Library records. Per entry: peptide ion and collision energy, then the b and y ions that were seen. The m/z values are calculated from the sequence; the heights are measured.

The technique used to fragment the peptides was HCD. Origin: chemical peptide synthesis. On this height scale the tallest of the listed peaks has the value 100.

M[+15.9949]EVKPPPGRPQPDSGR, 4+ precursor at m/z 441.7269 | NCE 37
175.119 5 y1
232.140 1 y2
266.130 1 y5 2+
277.085 5 b2
301.154 3 b5 2+
319.172 36 y3
376.154 6 b3
388.535 6 y11 3+
420.886 3 y12 3+
434.199 3 y4
485.247 11 y9 2+
504.249 1 b4
531.252 7 y5
533.773 100 y10 2+
582.299 33 y11 2+
601.301 2 b5
630.826 20 y12 2+
756.363 14 y7

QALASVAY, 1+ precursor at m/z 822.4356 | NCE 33
200.103 56 b2
253.118 15 y2
313.187 100 b3
352.187 3 y3
384.224 34 b4
471.256 21 b5
510.256 5 y5
570.325 11 b6
623.340 18 y6
641.362 7 b7

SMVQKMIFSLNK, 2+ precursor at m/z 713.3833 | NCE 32
147.113 33 y1
219.080 100 b2
261.156 62 y2
318.148 31 b3
374.240 12 y3
446.207 11 b4
461.272 39 y4
490.784 5 y8 2+
526.767 2 b9 2+
554.813 8 y9 2+
574.302 13 b5
604.347 22 y10 2+
608.340 48 y5
640.331 2 b11 2+
669.867 7 y11 2+
705.342 32 b6
721.424 32 y6
818.426 16 b7
852.465 50 y7
965.495 7 b8
980.560 49 y8
1052.527 9 b9
1108.618 26 y9
1165.611 4 b10
1207.687 15 y10
1279.654 2 b11

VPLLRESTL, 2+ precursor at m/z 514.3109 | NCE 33
132.102 11 y1
197.128 11 b2
233.150 6 y2
310.213 2 b3
464.777 100 y8 2+
605.325 11 y5
718.409 54 y6
795.472 4 b7
831.493 69 y7
896.520 4 b8
928.546 51 y8

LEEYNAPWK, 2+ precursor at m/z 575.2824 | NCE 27
147.113 5 y1
243.134 53 b2
333.192 3 y2
372.177 9 b3
430.245 29 y3
501.282 9 y4
518.740 1 y8 2+
535.240 1 b4
615.325 13 y5
720.320 3 b6
778.388 29 y6
907.431 100 y7
1036.473 30 y8

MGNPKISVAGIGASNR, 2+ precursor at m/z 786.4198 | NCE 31
175.119 9 y1
303.112 10 b3
400.165 4 b4
504.252 15 y5
528.260 12 b5
586.841 7 y12 2+
617.337 3 y6
635.367 62 y13 2+
641.344 30 b6
642.342 2 b14 2+
674.358 28 y7
692.389 8 y14 2+
720.900 7 y15 2+
728.376 10 b7
745.395 41 y8
827.444 9 b8
844.464 19 y9
931.496 100 y10
1044.580 60 y11
1068.587 3 b11
1172.675 8 y12
1269.727 13 y13

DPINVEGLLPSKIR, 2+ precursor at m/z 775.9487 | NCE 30
175.119 10 y1
213.087 22 b2
288.203 4 y2
326.171 25 b3
440.214 48 b4
503.330 3 y4
506.811 3 y9 2+
539.282 42 b5
556.345 2 y10 2+
600.383 74 y5
613.367 26 y11 2+
668.325 15 b6
669.909 11 y12 2+
713.467 34 y6
718.435 66 y13 2+
725.346 7 b7
826.551 12 y7
838.430 13 b8
883.572 78 y8
951.515 8 b9
1012.615 100 y9
1111.683 39 y10
1225.726 56 y11
1338.810 7 y12

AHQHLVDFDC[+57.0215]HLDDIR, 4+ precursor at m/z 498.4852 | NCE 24
175.119 5 y1
209.103 19 b2
237.614 8 b4 2+
288.203 100 y2
294.156 38 b5 2+
316.174 1 y5 2+
337.162 5 b3
343.690 24 b6 2+
384.704 5 y6 2+
401.204 18 b7 2+
403.230 5 y3
454.200 11 b11 3+
464.719 46 y7 2+
468.879 2 y11 3+
474.221 44 b4
474.738 3 b8 2+
491.895 7 b12 3+
506.573 3 y12 3+
518.257 19 y4
522.232 5 y8 2+
530.237 4 b13 3+
532.251 32 b9 2+
552.260 1 y13 3+
568.579 63 b14 3+
587.305 16 b5
594.946 6 y14 3+
595.767 16 y9 2+
612.267 4 b10 2+
631.341 19 y5
640.632 7 y15 3+
653.280 66 y10 2+
680.796 6 b11 2+
686.373 3 b6
702.814 42 y11 2+
759.356 6 y12 2+
768.400 4 y6
801.400 2 b7
928.431 1 y7
1043.458 1 y8

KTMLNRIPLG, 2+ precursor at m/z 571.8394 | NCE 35
189.123 4 y2
230.150 8 b2
286.176 34 y3
361.190 2 b3
372.713 7 b6 2+
399.260 3 y4
429.255 5 b7 2+
474.274 1 b4
477.781 9 b8 2+
534.323 6 b9 2+
555.361 5 y5
588.317 2 b5
669.404 28 y6
744.419 18 b6
782.488 38 y7
857.503 14 b7
913.529 84 y8
1014.576 100 y9

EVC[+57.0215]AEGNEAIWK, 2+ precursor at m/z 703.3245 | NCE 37
147.113 20 y1
229.118 13 b2
333.192 100 y2
389.149 10 b3
446.276 23 y3
517.313 25 y4
646.356 7 y5
760.399 3 y6
817.420 36 y7
946.463 29 y8
1017.500 21 y9
1177.531 10 y10

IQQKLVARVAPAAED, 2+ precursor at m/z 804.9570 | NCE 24
242.150 22 b2
370.208 22 b3
502.214 100 y5
573.251 22 y6
611.388 11 b5
638.398 22 b12 2+
673.917 44 b13 2+
684.386 22 y13 2+
710.456 11 b6
738.438 78 b14 2+
899.458 22 y9
998.527 22 y10
1036.663 11 b9
1107.700 78 b10
1111.611 33 y11
1239.706 11 y12
1367.764 11 y13